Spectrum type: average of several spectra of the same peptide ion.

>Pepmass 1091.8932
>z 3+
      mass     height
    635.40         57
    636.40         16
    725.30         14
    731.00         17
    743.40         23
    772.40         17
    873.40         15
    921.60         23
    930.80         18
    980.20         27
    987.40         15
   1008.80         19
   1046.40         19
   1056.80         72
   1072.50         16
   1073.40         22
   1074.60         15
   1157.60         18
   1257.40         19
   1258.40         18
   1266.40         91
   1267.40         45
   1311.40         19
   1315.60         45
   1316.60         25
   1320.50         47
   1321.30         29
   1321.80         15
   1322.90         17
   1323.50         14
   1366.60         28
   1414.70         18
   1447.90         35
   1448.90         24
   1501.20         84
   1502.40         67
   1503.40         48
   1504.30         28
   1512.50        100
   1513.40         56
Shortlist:
1) HIEYSLPHVAELALGGTAVGTGLNTHPEYAR (strong)
Modifications: none
Molecular formula: C146H225N41O45
Theoretical neutral mass: 3272.6578 Da
Intensity explained: 57%
Bonds covered: 14 of 30
Protein: Fumarate hydratase class II (fumC, P05042)
Location: 214-244
Protein's organism: Escherichia coli
Residues the ladder does not order: P7-A13, L14-A18, G20-T21, G22-L23, P27-R31
Peak labels:
m/z 635.40: y5
m/z 636.40: y5 isotope
m/z 725.30: b6-H2O
m/z 731.00: b13++
m/z 743.40: b6
m/z 772.40: y6
m/z 873.40: y7
m/z 921.60: b18-H2O++
m/z 930.80: b18++
m/z 980.20: b19++
m/z 987.40: y8
m/z 1008.80: b20++ or y29+++
m/z 1046.40: y30+++
m/z 1157.60: y10
m/z 1257.40: y25-H2O++
m/z 1266.40: y25++
m/z 1311.40: b26-H2O++
m/z 1315.60: y12
m/z 1316.60: y12 isotope
m/z 1320.50: b26++
m/z 1322.90: y26++
m/z 1366.60: y27++
m/z 1414.70: y13
m/z 1447.90: y28++
m/z 1512.50: y29++

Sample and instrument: The biological material was derived from Escherichia coli. Fragmentation type: CID. Low-resolution MS/MS; allow 0.5 m/z on fragment masses.